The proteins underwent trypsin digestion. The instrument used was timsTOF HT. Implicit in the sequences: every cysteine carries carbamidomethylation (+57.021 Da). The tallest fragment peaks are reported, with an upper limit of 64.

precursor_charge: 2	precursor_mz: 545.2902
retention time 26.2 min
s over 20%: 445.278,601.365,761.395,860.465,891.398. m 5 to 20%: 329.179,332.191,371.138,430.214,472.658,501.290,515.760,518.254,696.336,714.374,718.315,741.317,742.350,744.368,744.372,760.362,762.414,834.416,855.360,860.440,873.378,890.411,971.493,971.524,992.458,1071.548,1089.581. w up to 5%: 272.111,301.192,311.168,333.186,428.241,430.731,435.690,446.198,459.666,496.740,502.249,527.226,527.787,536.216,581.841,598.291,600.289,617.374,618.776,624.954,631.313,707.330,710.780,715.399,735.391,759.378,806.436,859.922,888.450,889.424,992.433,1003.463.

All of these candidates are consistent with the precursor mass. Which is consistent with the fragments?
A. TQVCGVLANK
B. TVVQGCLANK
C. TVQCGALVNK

It is A, TQVCGVLANK.

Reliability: near certain, 99%
Annotation: y(6)++ at 301.192, b(3)-H2O at 311.168, b(3) at 329.179, y(3) at 332.191, internal CGVL at 430.214, y(8)++ at 430.731, y(4) at 445.278, y(6) at 601.365, y(7)-NH3 at 744.372, y(7) at 761.395, y(8) at 860.465, y(9)-NH3 at 971.493